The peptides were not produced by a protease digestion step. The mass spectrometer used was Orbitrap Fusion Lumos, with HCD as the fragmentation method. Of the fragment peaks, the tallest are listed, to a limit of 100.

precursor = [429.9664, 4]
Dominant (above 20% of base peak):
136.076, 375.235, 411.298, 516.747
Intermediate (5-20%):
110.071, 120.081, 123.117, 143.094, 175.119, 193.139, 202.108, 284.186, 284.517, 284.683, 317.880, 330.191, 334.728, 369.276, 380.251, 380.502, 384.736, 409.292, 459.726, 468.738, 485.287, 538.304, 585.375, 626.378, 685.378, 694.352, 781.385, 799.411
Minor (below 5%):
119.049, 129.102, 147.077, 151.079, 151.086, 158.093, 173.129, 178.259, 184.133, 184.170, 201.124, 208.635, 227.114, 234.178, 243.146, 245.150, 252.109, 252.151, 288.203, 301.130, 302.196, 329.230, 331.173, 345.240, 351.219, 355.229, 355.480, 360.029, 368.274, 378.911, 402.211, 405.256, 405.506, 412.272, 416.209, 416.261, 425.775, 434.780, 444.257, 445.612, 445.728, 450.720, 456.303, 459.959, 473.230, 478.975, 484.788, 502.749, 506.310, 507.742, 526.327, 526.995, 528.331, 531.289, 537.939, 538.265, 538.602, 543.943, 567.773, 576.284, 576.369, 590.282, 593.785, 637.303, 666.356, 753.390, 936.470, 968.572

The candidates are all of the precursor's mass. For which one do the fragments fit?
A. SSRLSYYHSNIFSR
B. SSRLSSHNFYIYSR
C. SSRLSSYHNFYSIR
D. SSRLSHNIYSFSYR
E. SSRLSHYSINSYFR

C. The number of matched b and y ions is 8 for A, 9 for B, 17 for C, 7 for D and 10 for E.

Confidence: 99%
Identified fragments:
ion	m/z
immonium Y	136.076
y_3	375.235
b_9++	516.747
immonium H	110.071
y_6	799.411
b_8++	459.726
y_1	175.119
immonium F	120.081
y_4	538.304
b_7	781.385
y_7++	468.738
y_2	288.203
b_3	331.173
y_13+++	543.943
b_10++	590.282
b_9-H2O++	507.742
b_5	531.289
b_4	444.257
y_7	936.470
a_7	753.390
a_4	416.261
a_2	147.077
y_9++	593.785
b_8-H2O++	450.720
y_10++	637.303
y_1-NH3	158.093